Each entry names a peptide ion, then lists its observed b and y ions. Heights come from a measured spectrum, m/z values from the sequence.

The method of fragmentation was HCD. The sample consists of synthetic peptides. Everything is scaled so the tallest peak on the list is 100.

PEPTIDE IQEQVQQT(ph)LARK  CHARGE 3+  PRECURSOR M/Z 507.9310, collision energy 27
<pre>
Mz: 147.11; I: 54; ion: y1
Mz: 242.15; I: 51; ion: b2
Mz: 244.17; I: 5; ion: y4++
Mz: 371.19; I: 5; ion: b3
Mz: 374.25; I: 17; ion: y3
Mz: 487.34; I: 10; ion: y4
Mz: 512.27; I: 15; ion: y8++
Mz: 576.30; I: 9; ion: y9++
Mz: 598.32; I: 6; ion: b5
Mz: 640.82; I: 100; ion: y10++
Mz: 668.35; I: 7; ion: y5
Mz: 704.85; I: 42; ion: y11++
Mz: 924.47; I: 6; ion: y7
Mz: 1023.53; I: 6; ion: y8
</pre>

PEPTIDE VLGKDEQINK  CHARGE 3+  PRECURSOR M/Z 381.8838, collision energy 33
<pre>
Mz: 147.11; I: 100; ion: y1
Mz: 213.16; I: 6; ion: b2
Mz: 261.16; I: 62; ion: y2
Mz: 270.18; I: 3; ion: b3
Mz: 374.24; I: 17; ion: y3
Mz: 437.74; I: 16; ion: y7++
Mz: 466.25; I: 26; ion: y8++
Mz: 502.30; I: 9; ion: y4
Mz: 631.34; I: 16; ion: y5
Mz: 746.37; I: 61; ion: y6
Mz: 874.46; I: 4; ion: y7
Mz: 931.48; I: 13; ion: y8
</pre>

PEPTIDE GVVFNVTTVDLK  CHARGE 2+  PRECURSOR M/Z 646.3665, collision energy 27
<pre>
Mz: 147.11; I: 10; ion: y1
Mz: 157.10; I: 35; ion: b2
Mz: 256.17; I: 56; ion: b3
Mz: 260.20; I: 14; ion: y2
Mz: 375.22; I: 17; ion: y3
Mz: 403.23; I: 6; ion: b4
Mz: 474.29; I: 9; ion: y4
Mz: 517.28; I: 6; ion: b5
Mz: 518.79; I: 9; ion: y9++
Mz: 568.32; I: 9; ion: y10++
Mz: 575.34; I: 19; ion: y5
Mz: 616.35; I: 6; ion: b6
Mz: 676.39; I: 86; ion: y6
Mz: 775.46; I: 44; ion: y7
Mz: 889.50; I: 91; ion: y8
Mz: 917.51; I: 1; ion: b9
Mz: 1032.54; I: 1; ion: b10
Mz: 1036.57; I: 100; ion: y9
Mz: 1135.64; I: 24; ion: y10
</pre>

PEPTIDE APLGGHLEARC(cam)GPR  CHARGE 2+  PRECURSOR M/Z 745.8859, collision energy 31
<pre>
Mz: 169.10; I: 23; ion: b2
Mz: 175.12; I: 21; ion: y1
Mz: 272.17; I: 11; ion: y2
Mz: 329.19; I: 21; ion: y3
Mz: 396.22; I: 10; ion: b5
Mz: 489.22; I: 19; ion: y4
Mz: 533.28; I: 21; ion: b6
Mz: 548.28; I: 26; ion: y9++
Mz: 576.79; I: 16; ion: y10++
Mz: 605.30; I: 41; ion: y11++
Mz: 646.37; I: 20; ion: b7
Mz: 658.83; I: 12; ion: b13++
Mz: 661.84; I: 28; ion: y12++
Mz: 710.37; I: 57; ion: y13++
Mz: 716.36; I: 100; ion: y6
Mz: 775.41; I: 59; ion: b8
Mz: 845.40; I: 11; ion: y7
Mz: 958.49; I: 8; ion: y8
Mz: 1002.55; I: 9; ion: b10
Mz: 1162.58; I: 6; ion: b11
Mz: 1219.60; I: 7; ion: b12
Mz: 1316.65; I: 9; ion: b13
Mz: 1322.67; I: 7; ion: y12
</pre>

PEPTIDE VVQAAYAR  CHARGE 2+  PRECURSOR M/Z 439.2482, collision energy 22
<pre>
Mz: 175.12; I: 2; ion: y1
Mz: 199.14; I: 40; ion: b2
Mz: 240.63; I: 3; ion: y4++
Mz: 246.16; I: 8; ion: y2
Mz: 327.20; I: 17; ion: b3
Mz: 340.18; I: 30; ion: y6++
Mz: 389.71; I: 13; ion: y7++
Mz: 398.24; I: 4; ion: b4
Mz: 409.22; I: 10; ion: y3
Mz: 469.28; I: 2; ion: b5
Mz: 480.26; I: 19; ion: y4
Mz: 551.29; I: 48; ion: y5
Mz: 679.35; I: 100; ion: y6
Mz: 778.42; I: 6; ion: y7
</pre>

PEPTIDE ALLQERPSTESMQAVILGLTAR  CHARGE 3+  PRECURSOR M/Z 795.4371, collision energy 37
<pre>
Mz: 175.12; I: 41; ion: y1
Mz: 185.13; I: 32; ion: b2
Mz: 298.21; I: 7; ion: b3
Mz: 347.20; I: 7; ion: y3
Mz: 460.29; I: 8; ion: y4
Mz: 517.31; I: 100; ion: y5
Mz: 606.81; I: 7; ion: b11++
Mz: 630.39; I: 82; ion: y6
Mz: 672.33; I: 7; ion: b12++
Mz: 711.41; I: 20; ion: b6
Mz: 736.36; I: 8; ion: b13++
Mz: 743.48; I: 89; ion: y7
Mz: 771.88; I: 26; ion: b14++
Mz: 842.55; I: 62; ion: y8
Mz: 913.58; I: 62; ion: y9
Mz: 1041.64; I: 21; ion: y10
Mz: 1125.59; I: 24; ion: b10
Mz: 1212.62; I: 28; ion: b11
Mz: 1343.66; I: 24; ion: b12
Mz: 1471.72; I: 6; ion: b13
</pre>

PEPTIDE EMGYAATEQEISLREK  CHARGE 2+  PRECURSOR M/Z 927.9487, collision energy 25
<pre>
Mz: 432.26; I: 31; ion: y3
Mz: 481.18; I: 15; ion: b4
Mz: 545.34; I: 8; ion: y4
Mz: 552.21; I: 8; ion: b5
Mz: 623.25; I: 8; ion: b6
Mz: 632.37; I: 77; ion: y5
Mz: 687.86; I: 46; ion: y12++
Mz: 745.46; I: 23; ion: y6
Mz: 769.40; I: 38; ion: y13++
Mz: 797.91; I: 100; ion: y14++
Mz: 854.90; I: 8; ion: b15++
Mz: 863.43; I: 38; ion: y15++
Mz: 874.50; I: 15; ion: y7
Mz: 1002.56; I: 46; ion: y8
Mz: 1131.60; I: 38; ion: y9
Mz: 1223.52; I: 15; ion: b11
Mz: 1232.65; I: 69; ion: y10
Mz: 1303.69; I: 62; ion: y11
Mz: 1374.72; I: 38; ion: y12
</pre>

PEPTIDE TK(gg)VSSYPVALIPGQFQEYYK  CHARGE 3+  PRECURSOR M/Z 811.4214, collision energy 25
<pre>
Mz: 147.11; I: 1; ion: y1
Mz: 310.18; I: 1; ion: y2
Mz: 344.19; I: 1; ion: b2
Mz: 439.22; I: 8; ion: b7++
Mz: 443.26; I: 1; ion: b3
Mz: 473.24; I: 1; ion: y3
Mz: 488.76; I: 11; ion: b8++
Mz: 524.28; I: 41; ion: b9++
Mz: 580.27; I: 40; ion: y9++
Mz: 602.28; I: 1; ion: y4
Mz: 636.82; I: 4; ion: y10++
Mz: 637.36; I: 5; ion: b11++
Mz: 780.39; I: 9; ion: b6
Mz: 877.41; I: 2; ion: y6
Mz: 976.51; I: 4; ion: b8
Mz: 1047.55; I: 21; ion: b9
Mz: 1062.49; I: 4; ion: y8
Mz: 1159.54; I: 100; ion: y9
Mz: 1272.63; I: 3; ion: y10
Mz: 1273.72; I: 12; ion: b11
</pre>

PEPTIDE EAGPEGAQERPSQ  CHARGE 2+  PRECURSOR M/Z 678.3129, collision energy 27
<pre>
Mz: 147.08; I: 28; ion: y1
Mz: 234.11; I: 11; ion: y2
Mz: 331.16; I: 42; ion: y3
Mz: 487.26; I: 30; ion: y4
Mz: 549.76; I: 70; ion: y10++
Mz: 578.27; I: 100; ion: y11++
Mz: 605.28; I: 16; ion: b12++
Mz: 616.30; I: 28; ion: y5
Mz: 744.36; I: 42; ion: y6
Mz: 815.40; I: 28; ion: y7
Mz: 872.42; I: 69; ion: y8
Mz: 1001.46; I: 11; ion: y9
Mz: 1025.46; I: 15; ion: b10
Mz: 1155.54; I: 15; ion: y11
</pre>